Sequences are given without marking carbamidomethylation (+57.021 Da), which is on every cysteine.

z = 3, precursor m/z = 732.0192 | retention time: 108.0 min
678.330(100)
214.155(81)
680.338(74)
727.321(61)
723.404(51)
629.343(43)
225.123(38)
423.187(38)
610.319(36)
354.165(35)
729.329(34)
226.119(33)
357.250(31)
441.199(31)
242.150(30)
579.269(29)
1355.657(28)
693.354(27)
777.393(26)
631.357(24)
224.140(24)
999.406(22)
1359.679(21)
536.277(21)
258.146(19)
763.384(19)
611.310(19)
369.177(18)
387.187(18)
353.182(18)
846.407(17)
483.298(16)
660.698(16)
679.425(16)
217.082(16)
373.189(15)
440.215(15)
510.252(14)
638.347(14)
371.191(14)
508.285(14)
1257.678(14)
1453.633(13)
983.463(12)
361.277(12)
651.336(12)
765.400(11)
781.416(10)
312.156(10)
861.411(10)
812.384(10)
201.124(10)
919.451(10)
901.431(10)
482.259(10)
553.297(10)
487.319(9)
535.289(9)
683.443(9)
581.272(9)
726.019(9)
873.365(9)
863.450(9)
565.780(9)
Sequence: QLESIGIPQFHS(ph)PVGS(ph)PLK (99%)
Mods: phosphorylation on S12 and phosphorylation on S16
Precursor mass error: +3.9 ppm
Backbone bonds with an ion: 8 of 18
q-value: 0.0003
Protein match: Mitogen-activated protein kinase 6 (MAPK6, Q16659)
Protein positions: 673-691
Measured neutral mass: 2193.036 Da
What each peak is: 201.12 SI internal | 214.16 a2+ | 217.08 ES internal | 224.14 b2-H2O+ | 225.12 b2-NH3+ | 226.12 PQ internal | 242.15 b2+ | 258.15 SIG internal | 353.18 b3-H2O+ | 354.17 b3-NH3+ | 357.25 y3+ | 371.19 b3+ | 373.19 PQF internal | 387.19 ESIG internal | 440.22 b4-H2O+ | 441.20 b4-NH3+ | 483.30 y5-H3PO4+ | 553.30 b5-H2O+ | 565.78 y10-H3PO4++ | 581.27 y5+ | 610.32 b6-H2O+ | 611.31 b6-NH3+ | 678.33 y12-H3PO4++ | 679.43 y7-H3PO4+ | 680.34 y6+ | 723.40 b7-H2O+ | 726.02 p-H2O+++ | 727.32 y12++ | 763.38 y14-H3PO4++ | 777.39 y7+ | 812.38 y14++ | 846.41 y8-H3PO4+ | 863.45 y16-H3PO4++ | 983.46 y9-H3PO4+ | 1355.66 y12-H3PO4+ | 1453.63 y12+

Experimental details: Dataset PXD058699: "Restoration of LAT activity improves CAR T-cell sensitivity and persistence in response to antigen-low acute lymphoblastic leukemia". Organism of origin: Homo sapiens. SDS/TCEP lysis, SP3 digestion with Lys-C/trypsin, TiO2 then Fe-NTA phosphopeptide enrichment, high-pH C18 fractionation into 12 concatenated fractions; SILAC (light/medium/heavy) analysed on Q Exactive HF-X. Sample conditions: strain: Jurkat (CD22BBz CAR clone) co-incubated with NALM6; material: cells; time: 15 min co-incubation; extract: phosphopeptides (TiO2 and Fe-NTA enrichment); fraction: high pH fraction 6. The enzyme used for digestion was trypsin. Acquisition details: instrument Q Exactive HF-X, fragmentation HCD.